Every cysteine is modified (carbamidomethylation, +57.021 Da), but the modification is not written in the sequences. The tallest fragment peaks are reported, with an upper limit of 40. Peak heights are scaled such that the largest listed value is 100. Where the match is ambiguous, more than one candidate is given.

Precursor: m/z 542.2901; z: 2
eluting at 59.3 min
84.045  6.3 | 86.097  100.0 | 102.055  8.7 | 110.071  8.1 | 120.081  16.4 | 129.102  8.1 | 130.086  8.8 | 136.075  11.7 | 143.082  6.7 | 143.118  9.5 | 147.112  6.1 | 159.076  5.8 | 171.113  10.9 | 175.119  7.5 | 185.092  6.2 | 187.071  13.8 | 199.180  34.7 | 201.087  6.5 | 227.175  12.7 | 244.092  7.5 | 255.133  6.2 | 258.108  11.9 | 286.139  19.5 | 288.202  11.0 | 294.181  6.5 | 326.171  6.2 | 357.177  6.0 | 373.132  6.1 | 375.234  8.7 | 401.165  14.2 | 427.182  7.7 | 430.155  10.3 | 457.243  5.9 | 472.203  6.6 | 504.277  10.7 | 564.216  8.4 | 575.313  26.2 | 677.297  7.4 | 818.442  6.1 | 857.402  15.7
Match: LLAEAEYFK (0.99)
Molecular formula: C52H78N10O15; Mass error: +0.8 ppm; Explained intensity: 53%; Observed mass: 1082.566 Da; Order not shown by the fragments: A3-E6
Identified fragments: 147.112 y1, 294.181 y2, 457.243 y3, 857.402 y7, 227.175 b2, 129.102 y1-H2O, 130.086 y1-NH3, 199.180 a2, 201.087 internal AE, 401.165 internal AEAE, 84.045 E-H2O immonium, 86.097 L/I immonium, 102.055 E immonium, 120.081 F immonium, 136.075 Y immonium

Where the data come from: The enzyme used for digestion was trypsin. Mass spectrometer: Q Exactive HF-X. Fragmentation method: HCD.